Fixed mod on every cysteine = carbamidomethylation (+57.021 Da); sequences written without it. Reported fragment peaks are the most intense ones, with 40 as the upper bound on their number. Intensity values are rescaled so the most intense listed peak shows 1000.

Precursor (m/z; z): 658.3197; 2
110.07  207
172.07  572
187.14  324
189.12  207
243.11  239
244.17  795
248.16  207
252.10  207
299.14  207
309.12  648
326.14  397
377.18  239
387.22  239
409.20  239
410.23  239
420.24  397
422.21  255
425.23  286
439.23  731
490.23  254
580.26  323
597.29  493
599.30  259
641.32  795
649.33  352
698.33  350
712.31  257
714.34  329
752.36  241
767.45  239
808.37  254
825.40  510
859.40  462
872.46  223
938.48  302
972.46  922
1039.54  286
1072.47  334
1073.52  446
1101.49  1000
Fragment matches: 244.17 -> y2 | 490.23 -> y4 | 752.36 -> y6 | 972.46 -> y8 | 1101.49 -> y9 | 1072.47 -> b9 | 808.37 -> b7-H2O | 187.14 -> a2
Putative IDs:
- LTEGYYVMDPK | 0.90
Mods: none; Chemical formula: C60H90N12O19S; Order not fixed by the main ion series: L1-T2, G4-Y5, Y6-V7, M8-D9, P10-K11

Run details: Sample details: organism: Hordeum vulgare; strain: Golden Promise; material: embryo; extract: phosphopeptide enrichment (HAMMOC, titania). Proteins were proteolysed with trypsin. For these measurements the instrument was TripleTOF 5600.